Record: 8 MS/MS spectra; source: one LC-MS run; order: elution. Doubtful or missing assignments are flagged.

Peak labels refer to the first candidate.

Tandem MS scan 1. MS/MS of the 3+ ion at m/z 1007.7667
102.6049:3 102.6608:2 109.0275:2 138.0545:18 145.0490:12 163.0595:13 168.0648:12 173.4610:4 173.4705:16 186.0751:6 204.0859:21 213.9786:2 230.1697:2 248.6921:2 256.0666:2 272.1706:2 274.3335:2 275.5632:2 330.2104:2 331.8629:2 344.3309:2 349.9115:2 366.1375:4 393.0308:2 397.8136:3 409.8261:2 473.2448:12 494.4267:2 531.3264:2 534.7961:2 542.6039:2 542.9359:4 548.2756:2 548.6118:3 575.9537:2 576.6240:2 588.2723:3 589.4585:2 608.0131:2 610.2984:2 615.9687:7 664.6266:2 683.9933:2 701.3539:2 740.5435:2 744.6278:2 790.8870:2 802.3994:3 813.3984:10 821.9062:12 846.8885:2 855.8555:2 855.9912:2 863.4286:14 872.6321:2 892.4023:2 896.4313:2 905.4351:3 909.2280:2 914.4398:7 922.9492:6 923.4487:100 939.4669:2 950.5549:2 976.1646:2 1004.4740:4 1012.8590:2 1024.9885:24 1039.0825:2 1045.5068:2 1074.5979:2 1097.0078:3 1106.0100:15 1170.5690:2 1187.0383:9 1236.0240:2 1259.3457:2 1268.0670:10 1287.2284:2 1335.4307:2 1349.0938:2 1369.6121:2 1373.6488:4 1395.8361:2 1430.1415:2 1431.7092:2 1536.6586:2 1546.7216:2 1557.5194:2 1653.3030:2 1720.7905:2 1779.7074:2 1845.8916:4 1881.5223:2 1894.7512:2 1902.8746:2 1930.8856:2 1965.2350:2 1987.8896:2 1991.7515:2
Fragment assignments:
923.4487 Y1^2+
1024.9885 Y2^2+
204.0859 HexNAc oxonium
138.0545 HexNAc fragment oxonium
1106.0100 Y3^2+
473.2448 y4
821.9062 Y0^2+
168.0648 HexNAc-2H2O oxonium
1268.0670 Y5^2+
1187.0383 Y4^2+
615.9687 Y1^3+
186.0751 HexNAc-H2O oxonium
366.1375 HexHexNAc oxonium
1845.8916 Y1
802.3994 y7
588.2723 y5
548.6118 Y0^3+ isotope
548.2756 Y0^3+
939.4669 y8
272.1706 y2
1170.5690 b8
701.3539 y6
230.1697 tag ion
Assignment: [TMT6plex]-TC[Carbamidomethyl]VN[Glycan:HexNAc2Hex6]HTLDSNPR - 90%
Modified residues: a TMT 6/10/11-plex tag on the N-terminus, carbamidomethylation on C2 and an N-glycan of composition HexNAc2Hex6 on N4 | Monoisotopic mass: 3020.2853 Da | Backbone bonds with an ion: 6 of 11 | Order taken from the database: T1-N4, S9-N10, P11-R12

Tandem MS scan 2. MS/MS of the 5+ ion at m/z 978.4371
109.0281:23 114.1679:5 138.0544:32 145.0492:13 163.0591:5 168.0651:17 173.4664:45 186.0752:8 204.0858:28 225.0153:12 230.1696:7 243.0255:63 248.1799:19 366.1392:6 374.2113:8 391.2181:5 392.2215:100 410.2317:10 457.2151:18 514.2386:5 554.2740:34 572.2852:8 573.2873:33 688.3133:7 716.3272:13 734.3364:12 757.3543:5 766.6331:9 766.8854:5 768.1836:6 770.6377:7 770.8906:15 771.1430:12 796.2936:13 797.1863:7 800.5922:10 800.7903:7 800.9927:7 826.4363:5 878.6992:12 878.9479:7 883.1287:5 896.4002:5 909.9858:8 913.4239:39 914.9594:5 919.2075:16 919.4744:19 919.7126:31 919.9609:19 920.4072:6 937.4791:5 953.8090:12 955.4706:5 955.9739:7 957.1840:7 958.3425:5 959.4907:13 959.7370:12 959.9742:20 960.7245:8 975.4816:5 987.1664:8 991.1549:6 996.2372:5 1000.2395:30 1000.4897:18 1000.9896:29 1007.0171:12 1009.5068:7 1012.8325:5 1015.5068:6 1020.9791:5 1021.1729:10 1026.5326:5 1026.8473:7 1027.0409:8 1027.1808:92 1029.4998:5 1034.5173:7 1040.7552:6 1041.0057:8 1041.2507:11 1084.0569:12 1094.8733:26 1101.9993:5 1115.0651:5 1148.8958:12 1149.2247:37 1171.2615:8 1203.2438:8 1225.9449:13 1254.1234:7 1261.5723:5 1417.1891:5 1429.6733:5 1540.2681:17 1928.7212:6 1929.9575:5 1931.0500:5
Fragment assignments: none
Assignment: unidentified

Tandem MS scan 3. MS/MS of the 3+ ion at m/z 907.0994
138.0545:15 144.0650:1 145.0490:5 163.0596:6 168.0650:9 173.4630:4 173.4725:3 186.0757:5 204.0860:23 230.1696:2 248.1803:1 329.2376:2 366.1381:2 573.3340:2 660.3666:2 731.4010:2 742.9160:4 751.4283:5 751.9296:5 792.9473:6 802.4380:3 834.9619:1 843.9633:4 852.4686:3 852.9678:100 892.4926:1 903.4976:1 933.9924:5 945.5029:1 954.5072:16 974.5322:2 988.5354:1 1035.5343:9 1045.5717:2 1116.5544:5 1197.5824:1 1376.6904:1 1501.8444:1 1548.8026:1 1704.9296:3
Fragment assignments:
852.9678 Y1^2+
204.0860 HexNAc oxonium
954.5072 Y2^2+
138.0545 HexNAc fragment oxonium
1035.5343 Y3^2+
168.0650 HexNAc-2H2O oxonium
751.9296 Y0^2+ isotope
186.0757 HexNAc-H2O oxonium
1116.5544 Y4^2+
751.4283 Y0^2+
802.4380 y8
1704.9296 Y1
366.1381 HexHexNAc oxonium
573.3340 y5
731.4010 y7
230.1696 tag ion
660.3666 y6
329.2376 b1
988.5354 y10
1501.8444 Y0
1197.5824 Y5^2+
144.0650 HexNAc fragment oxonium
Assignment: [TMT6plex]-VN[Glycan:HexNAc2Hex5]ASVAASPTSLR as its M+1 isotope - 90%
Modified residues: a TMT 6/10/11-plex tag on the N-terminus and an N-glycan of composition HexNAc2Hex5 on N2 | Monoisotopic mass: 2717.2692 Da | Backbone bonds with an ion: 6 of 12 | Order taken from the database: N2-A3, S4-V5, P9-R13

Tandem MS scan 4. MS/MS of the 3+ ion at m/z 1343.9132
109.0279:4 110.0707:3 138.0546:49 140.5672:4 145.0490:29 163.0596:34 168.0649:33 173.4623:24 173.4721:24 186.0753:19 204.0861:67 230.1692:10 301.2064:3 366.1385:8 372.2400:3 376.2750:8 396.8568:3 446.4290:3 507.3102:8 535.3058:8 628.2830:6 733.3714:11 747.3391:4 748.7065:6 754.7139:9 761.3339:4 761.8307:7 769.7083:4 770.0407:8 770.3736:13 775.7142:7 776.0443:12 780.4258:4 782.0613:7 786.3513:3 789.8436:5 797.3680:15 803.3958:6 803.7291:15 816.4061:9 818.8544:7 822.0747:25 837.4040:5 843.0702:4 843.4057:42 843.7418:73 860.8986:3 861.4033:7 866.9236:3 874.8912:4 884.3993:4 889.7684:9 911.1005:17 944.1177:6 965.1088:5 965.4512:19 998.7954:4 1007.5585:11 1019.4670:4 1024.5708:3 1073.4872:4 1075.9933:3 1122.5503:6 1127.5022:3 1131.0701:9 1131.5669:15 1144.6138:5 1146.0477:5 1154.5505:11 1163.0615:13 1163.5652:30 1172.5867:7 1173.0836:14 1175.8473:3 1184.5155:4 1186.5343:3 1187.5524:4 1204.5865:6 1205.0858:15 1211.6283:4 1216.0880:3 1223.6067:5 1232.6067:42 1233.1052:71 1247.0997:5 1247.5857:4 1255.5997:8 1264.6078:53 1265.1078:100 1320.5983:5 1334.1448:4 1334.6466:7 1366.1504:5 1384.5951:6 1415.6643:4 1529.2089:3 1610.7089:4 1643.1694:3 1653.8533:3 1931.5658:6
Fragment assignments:
1265.1078 Y1^2+ isotope
843.7418 Y1^3+ isotope
204.0861 HexNAc oxonium
1264.6078 Y1^2+
138.0546 HexNAc fragment oxonium
843.4057 Y1^3+
168.0649 HexNAc-2H2O oxonium
1163.5652 Y0^2+ isotope
186.0753 HexNAc-H2O oxonium
965.4512 Y3^3+ isotope
911.1005 Y2^3+
797.3680 b5
1163.0615 Y0^2+
776.0443 Y0^3+ isotope
733.3714 b5-CH4SO
230.1692 tag ion
366.1385 HexHexNAc oxonium
376.2750 y1
507.3102 a3
535.3058 b3
775.7142 Y0^3+
761.8307 b11^2+ isotope
1384.5951 b10
1366.1504 Y2^2+
1320.5983 b10-CH4SO
965.1088 Y3^3+
789.8436 b12^2+
761.3339 b11^2+
884.3993 b6
874.8912 b14^2+
1184.5155 b8
372.2400 b2
110.0707 H immonium
301.2064 b1
Assignment: [TMT6plex]-AAYM[Oxidation]DSWNAEHGGISN[Glycan:HexNAc2Hex8]K[TMT6plex] as its M+2 isotope - 90%
Modified residues: a TMT 6/10/11-plex tag on the N-terminus, oxidation on M4, an N-glycan of composition HexNAc2Hex8 on N16 and a TMT 6/10/11-plex tag on K17 | Monoisotopic mass: 4026.7075 Da | Backbone bonds with an ion: 11 of 16 | Order taken from the database: M4-D5, W7-N8, A9-E10, G13-I14, S15-N16

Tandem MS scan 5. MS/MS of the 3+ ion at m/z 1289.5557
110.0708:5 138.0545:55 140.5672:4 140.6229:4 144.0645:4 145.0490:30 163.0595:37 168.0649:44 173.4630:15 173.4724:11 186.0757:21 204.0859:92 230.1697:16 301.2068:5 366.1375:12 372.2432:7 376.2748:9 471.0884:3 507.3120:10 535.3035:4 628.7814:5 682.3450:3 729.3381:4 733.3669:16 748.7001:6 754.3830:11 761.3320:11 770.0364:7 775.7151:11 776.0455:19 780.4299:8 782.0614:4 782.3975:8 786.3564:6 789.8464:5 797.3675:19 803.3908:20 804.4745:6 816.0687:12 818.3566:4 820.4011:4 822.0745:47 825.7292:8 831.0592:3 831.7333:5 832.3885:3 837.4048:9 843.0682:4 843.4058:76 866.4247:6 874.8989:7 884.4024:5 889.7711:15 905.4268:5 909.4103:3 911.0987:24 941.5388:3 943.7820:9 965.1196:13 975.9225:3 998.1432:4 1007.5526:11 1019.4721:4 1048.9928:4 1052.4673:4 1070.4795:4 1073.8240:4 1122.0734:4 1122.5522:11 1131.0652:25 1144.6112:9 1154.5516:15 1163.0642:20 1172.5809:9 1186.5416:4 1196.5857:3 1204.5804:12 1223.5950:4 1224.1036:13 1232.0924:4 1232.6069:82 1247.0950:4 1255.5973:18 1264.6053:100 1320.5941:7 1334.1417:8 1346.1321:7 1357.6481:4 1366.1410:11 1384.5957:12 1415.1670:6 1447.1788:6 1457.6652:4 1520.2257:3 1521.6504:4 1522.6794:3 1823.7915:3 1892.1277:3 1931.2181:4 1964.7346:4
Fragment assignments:
1264.6053 Y1^2+
204.0859 HexNAc oxonium
843.4058 Y1^3+
138.0545 HexNAc fragment oxonium
168.0649 HexNAc-2H2O oxonium
911.0987 Y2^3+
186.0757 HexNAc-H2O oxonium
1163.0642 Y0^2+
797.3675 b5
776.0455 Y0^3+ isotope
733.3669 b5-CH4SO
230.1697 tag ion
965.1196 Y3^3+
366.1375 HexHexNAc oxonium
1384.5957 b10
775.7151 Y0^3+
761.3320 b11^2+
1366.1410 Y2^2+
507.3120 a3
376.2748 y1
874.8989 b14^2+
1320.5941 b10-CH4SO
372.2432 b2
1447.1788 Y3^2+
804.4745 y6
301.2068 b1
110.0708 H immonium
789.8464 b12^2+
884.4024 b6
1052.4673 b7-H2O
820.4011 b6-CH4SO
818.3566 b13^2+
144.0645 HexNAc fragment oxonium
1457.6652 b11-CH4SO
535.3035 b3
1521.6504 b11
1070.4795 b7
941.5388 y7
909.4103 b15-H2O^2+
682.3450 b4
Assignment: [TMT6plex]-AAYM[Oxidation]DSWNAEHGGISN[Glycan:HexNAc2Hex7]K[TMT6plex] as its M+1 isotope - 90%
Modified residues: a TMT 6/10/11-plex tag on the N-terminus, oxidation on M4, an N-glycan of composition HexNAc2Hex7 on N16 and a TMT 6/10/11-plex tag on K17 | Monoisotopic mass: 3864.6546 Da | Backbone bonds with an ion: 13 of 16 | Order taken from the database: N8-E10, S15-N16

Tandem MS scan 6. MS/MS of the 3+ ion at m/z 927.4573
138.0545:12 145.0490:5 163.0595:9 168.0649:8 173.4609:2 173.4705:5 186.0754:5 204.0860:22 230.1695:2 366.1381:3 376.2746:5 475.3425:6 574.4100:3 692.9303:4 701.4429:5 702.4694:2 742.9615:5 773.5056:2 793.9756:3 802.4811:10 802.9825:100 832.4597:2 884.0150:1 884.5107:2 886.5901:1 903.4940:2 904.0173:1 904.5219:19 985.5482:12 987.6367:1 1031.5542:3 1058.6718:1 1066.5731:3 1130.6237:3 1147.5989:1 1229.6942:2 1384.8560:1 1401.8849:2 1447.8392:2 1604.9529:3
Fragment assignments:
802.9825 Y1^2+
204.0860 HexNAc oxonium
904.5219 Y2^2+
138.0545 HexNAc fragment oxonium
985.5482 Y3^2+
168.0649 HexNAc-2H2O oxonium
475.3425 y2
186.0754 HexNAc-H2O oxonium
376.2746 y1
701.4429 Y0^2+
574.4100 y3
1066.5731 Y4^2+
366.1381 HexHexNAc oxonium
1604.9529 Y1
773.5056 y5
230.1695 tag ion
1401.8849 Y0
702.4694 y4
1147.5989 Y5^2+
987.6367 y7
1058.6718 y8
886.5901 y6
Assignment: [TMT6plex]-N[Glycan:HexNAc2Hex6]ATLAQVVK[TMT6plex] - 90%
Modified residues: a TMT 6/10/11-plex tag on the N-terminus, an N-glycan of composition HexNAc2Hex6 on N1 and a TMT 6/10/11-plex tag on K9 | Monoisotopic mass: 2779.3514 Da | Backbone bonds with an ion: 8 of 8 | Order taken from the database: none

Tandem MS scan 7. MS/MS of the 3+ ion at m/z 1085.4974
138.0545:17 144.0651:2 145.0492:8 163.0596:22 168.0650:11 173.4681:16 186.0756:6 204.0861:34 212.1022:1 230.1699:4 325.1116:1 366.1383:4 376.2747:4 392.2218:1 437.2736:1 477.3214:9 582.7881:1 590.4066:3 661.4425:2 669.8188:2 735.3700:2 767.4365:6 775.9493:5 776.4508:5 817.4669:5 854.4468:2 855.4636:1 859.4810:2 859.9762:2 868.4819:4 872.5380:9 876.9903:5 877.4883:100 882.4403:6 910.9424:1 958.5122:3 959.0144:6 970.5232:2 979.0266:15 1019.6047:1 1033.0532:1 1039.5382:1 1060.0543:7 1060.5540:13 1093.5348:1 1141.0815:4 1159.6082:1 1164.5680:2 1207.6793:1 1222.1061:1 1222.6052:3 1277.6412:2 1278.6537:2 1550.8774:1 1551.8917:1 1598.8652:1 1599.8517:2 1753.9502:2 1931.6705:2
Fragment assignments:
877.4883 Y1^2+
204.0861 HexNAc oxonium
138.0545 HexNAc fragment oxonium
979.0266 Y2^2+
1060.5540 Y3^2+ isotope
168.0650 HexNAc-2H2O oxonium
477.3214 y2
872.5380 y6
1060.0543 Y3^2+
186.0756 HexNAc-H2O oxonium
776.4508 Y0^2+ isotope
775.9493 Y0^2+
376.2747 y1
366.1383 HexHexNAc oxonium
230.1699 tag ion
1141.0815 Y4^2+
590.4066 y3
1222.6052 Y5^2+ isotope
661.4425 y4
144.0651 HexNAc fragment oxonium
1019.6047 y7
1222.1061 Y5^2+
1207.6793 y9
1551.8917 Y0 isotope
212.1022 internal PN
1550.8774 Y0
Assignment: [TMT6plex]-N[Glycan:HexNAc2Hex8]STFPNAITK[TMT6plex] as its M+1 isotope - 90%
Modified residues: a TMT 6/10/11-plex tag on the N-terminus, an N-glycan of composition HexNAc2Hex8 on N1 and a TMT 6/10/11-plex tag on K10 | Monoisotopic mass: 3252.4683 Da | Backbone bonds with an ion: 7 of 9 | Order taken from the database: S2-T3, P5-N6

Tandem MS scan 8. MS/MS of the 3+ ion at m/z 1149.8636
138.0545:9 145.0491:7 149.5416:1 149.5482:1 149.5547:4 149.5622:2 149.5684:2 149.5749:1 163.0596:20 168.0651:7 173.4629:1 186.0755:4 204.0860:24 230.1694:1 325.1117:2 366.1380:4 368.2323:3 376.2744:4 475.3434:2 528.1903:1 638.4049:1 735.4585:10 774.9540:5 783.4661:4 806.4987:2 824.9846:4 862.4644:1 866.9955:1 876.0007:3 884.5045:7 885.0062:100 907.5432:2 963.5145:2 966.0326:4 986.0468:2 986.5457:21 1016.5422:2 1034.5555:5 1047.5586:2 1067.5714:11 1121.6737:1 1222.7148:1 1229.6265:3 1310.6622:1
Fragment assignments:
885.0062 Y1^2+
204.0860 HexNAc oxonium
986.5457 Y2^2+
1067.5714 Y3^2+
735.4585 y4
138.0545 HexNAc fragment oxonium
168.0651 HexNAc-2H2O oxonium
186.0755 HexNAc-H2O oxonium
366.1380 HexHexNAc oxonium
783.4661 Y0^2+
376.2744 y1
368.2323 y4^2+
1229.6265 Y5^2+
475.3434 y2
806.4987 y5
907.5432 y6
638.4049 y3
230.1694 tag ion
1121.6737 y8
528.1903 Hex2HexNAc oxonium
1222.7148 y9
Assignment: [TMT6plex]-NTTLTAPYVK[TMT6plex] plus an N-glycan near 1882 Da; its composition is open - 90%

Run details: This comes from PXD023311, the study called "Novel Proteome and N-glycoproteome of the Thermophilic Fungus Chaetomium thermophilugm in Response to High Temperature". The biological source of the sample is Thermochaetoides thermophila. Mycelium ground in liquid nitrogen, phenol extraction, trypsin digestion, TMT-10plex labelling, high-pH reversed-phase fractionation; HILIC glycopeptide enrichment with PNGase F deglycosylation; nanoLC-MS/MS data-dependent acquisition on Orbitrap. Sample details: strain: CGMCC 3.17990; material: mycelium; medium: CCM medium; time: 3 days growth; temperature: 30, 50 and 55 °C mixed in one TMT set; fraction: 14. Digestion was done with trypsin. How were the spectra acquired? On Q Exactive Plus, using HCD.